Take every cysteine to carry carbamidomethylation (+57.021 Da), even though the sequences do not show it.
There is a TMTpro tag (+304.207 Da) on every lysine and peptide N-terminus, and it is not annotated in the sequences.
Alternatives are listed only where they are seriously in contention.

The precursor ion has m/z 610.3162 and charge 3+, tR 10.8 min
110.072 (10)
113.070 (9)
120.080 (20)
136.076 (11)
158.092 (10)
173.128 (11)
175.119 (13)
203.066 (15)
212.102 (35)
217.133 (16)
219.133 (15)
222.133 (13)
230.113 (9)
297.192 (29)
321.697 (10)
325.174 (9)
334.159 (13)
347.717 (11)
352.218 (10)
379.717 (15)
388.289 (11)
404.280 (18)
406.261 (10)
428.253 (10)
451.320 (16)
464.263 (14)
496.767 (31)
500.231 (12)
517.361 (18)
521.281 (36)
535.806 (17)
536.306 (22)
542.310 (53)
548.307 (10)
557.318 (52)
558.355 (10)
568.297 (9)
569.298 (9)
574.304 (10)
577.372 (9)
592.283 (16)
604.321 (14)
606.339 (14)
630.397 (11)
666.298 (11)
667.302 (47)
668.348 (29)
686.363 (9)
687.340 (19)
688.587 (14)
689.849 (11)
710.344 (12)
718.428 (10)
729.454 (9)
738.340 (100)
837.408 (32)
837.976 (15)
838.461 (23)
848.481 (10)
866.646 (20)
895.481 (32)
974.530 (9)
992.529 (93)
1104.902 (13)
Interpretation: CSDAVPGGLFGFAAR (99%)
Modifications: only the fixed ones
Precursor mass error: +0.3 ppm
Intensity explained: 45%
Backbone bonds with an ion: 9 of 14
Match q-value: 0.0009
Source protein: Gem-associated protein 5 (GEMIN5, Q8TEQ6)
Taxon: Homo sapiens
Precursor neutral mass: 1827.927 Da
Order not shown by the fragments: C1-D3, G8-L9, F12-A14
Fragment annotation:
| m/z | ion |
|---|---|
| 738.340 | b4 |
| 992.529 | y10 |
| 667.302 | b3 |
| 521.281 | y5 |
| 212.102 | int. PGG |
| 837.408 | b5 |
| 895.481 | y9 |
| 496.767 | y10 2+ |
| 668.348 | y6 |
| 838.461 | y8 |
| 120.080 | imm F |
| 203.066 | int. SD |
| 604.321 | prec-H2O 3+ |
| 464.263 | y4 |
| 175.119 | y1 |
| 710.344 | a4 |
| 158.092 | y1-NH3 |

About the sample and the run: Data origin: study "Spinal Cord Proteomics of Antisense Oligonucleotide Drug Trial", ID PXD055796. The biological material was derived from Homo sapiens. Experimental condition: run type: fraction series; material: spinal cord tissue; extract: high-pH reversed-phase peptide fraction; fraction: 05. Digestion of the proteins employed trypsin. Instrument: Orbitrap Astral (fragmentation by HCD).